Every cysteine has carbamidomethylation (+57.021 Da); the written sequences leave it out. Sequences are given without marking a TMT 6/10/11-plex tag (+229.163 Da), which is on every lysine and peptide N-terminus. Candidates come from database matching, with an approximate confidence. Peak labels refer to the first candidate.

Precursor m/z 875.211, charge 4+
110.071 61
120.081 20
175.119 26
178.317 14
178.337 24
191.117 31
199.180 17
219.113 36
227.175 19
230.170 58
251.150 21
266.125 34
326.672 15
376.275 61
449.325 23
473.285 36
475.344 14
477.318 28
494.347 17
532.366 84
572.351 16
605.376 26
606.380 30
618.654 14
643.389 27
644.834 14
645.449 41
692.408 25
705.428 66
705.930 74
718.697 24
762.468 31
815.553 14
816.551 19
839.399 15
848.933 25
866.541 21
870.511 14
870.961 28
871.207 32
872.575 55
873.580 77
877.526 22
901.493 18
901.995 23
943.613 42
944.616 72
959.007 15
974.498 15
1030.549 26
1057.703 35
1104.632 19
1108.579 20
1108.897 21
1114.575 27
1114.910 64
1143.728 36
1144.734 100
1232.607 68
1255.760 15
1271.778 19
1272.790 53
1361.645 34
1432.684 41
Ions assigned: 110.071 is imm(H) | 120.081 is imm(F) | 175.119 is y1 | 230.170 is tag ion | 762.468 is y4 | 839.399 is b5 | 848.933 is b10(2+) | 870.961 is p-NH3(4+) | 871.207 is p-NH3(4+) M+1 | 901.493 is y13(2+) | 901.995 is y13(2+) M+1 | 959.007 is y14(2+) | 1104.632 is y7 | 1108.579 is b22(3+)
Proposed sequence: TSYEEFTHKDGVWNLQNEVTKER - high
Matched intensity: 19%; Source protein: Pre-mRNA-processing-splicing factor 8 (PRPF8, Q6P2Q9); Precursor neutral mass: 3496.815 Da

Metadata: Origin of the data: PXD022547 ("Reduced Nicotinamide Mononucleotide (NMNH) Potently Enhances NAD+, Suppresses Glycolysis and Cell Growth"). Species: Homo sapiens. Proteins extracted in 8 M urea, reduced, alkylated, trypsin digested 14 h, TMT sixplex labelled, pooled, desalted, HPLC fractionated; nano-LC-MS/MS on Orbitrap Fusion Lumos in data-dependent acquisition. Sample conditions: material: cultured cells. Enzymatic digestion was performed using trypsin. The fragmentation method was HCD, and the measurements were made on Orbitrap Fusion Lumos.